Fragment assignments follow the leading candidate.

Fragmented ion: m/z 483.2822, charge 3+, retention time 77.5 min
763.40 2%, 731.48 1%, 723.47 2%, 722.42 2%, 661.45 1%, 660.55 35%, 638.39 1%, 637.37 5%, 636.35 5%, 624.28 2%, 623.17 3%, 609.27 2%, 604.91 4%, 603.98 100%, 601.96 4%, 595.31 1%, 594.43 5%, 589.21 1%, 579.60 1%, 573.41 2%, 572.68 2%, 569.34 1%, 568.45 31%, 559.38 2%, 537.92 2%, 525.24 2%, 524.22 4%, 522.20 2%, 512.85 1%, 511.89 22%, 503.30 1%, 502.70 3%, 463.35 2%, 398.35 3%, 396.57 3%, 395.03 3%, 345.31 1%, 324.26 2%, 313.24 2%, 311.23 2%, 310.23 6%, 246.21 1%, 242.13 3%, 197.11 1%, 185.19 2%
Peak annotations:
  395.03 y7(2+)
  463.35 y8(2+)
  511.89 y9(2+)
  568.45 y10(2+)
  603.98 y11(2+)
  242.13 b3
  313.24 b4
  601.96 b12(2+)
  398.35 a5
  660.55 y12(2+) or b7
Ranking: {"GAIALPHGLGK(cm)EVK": 0.45}
Neutral mass: 1446.825 Da

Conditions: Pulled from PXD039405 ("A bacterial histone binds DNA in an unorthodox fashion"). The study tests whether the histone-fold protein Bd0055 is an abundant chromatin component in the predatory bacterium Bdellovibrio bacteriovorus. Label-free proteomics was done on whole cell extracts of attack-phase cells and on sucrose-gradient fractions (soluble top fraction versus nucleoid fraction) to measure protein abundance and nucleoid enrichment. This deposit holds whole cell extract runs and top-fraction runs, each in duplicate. Experimental condition: organism: Bdellovibrio bacteriovorus; material: cells; extract: sucrose gradient top fraction (soluble cytosolic proteins); method: LTQ Orbitrap Velos, CID, 120 min stepped gradient. enzyme=trypsin. Fragmented by CID. Fragment masses are of low resolution, good to about 0.5 m/z.